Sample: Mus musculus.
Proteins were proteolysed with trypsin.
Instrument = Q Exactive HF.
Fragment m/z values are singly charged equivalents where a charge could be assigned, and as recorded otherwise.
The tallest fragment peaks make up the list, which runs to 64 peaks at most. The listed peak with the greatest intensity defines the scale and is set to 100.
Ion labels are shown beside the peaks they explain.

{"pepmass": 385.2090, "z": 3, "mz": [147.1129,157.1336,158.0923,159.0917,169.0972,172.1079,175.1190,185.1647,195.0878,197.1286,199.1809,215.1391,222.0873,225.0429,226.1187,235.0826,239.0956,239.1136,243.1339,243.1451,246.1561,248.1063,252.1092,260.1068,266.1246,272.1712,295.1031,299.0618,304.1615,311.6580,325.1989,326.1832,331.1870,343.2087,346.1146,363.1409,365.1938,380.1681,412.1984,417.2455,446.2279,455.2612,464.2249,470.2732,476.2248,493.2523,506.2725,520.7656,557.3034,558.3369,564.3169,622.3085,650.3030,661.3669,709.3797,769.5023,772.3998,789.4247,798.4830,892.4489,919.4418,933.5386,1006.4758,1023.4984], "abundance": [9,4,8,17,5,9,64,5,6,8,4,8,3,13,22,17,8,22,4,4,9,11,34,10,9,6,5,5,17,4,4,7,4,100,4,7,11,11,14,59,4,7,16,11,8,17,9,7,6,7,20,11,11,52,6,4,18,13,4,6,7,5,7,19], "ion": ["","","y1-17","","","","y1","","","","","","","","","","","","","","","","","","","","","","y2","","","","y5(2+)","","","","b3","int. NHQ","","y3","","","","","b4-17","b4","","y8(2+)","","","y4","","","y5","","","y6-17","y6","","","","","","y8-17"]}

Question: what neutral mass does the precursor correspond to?
Applying (m/z − 1.00728) × 3 yields 1152.605 Da.

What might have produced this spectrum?
INHQPFLER 0.99

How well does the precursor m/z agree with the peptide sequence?
Using the theoretical m/z of 385.2086, one obtains an error of +1.0 ppm.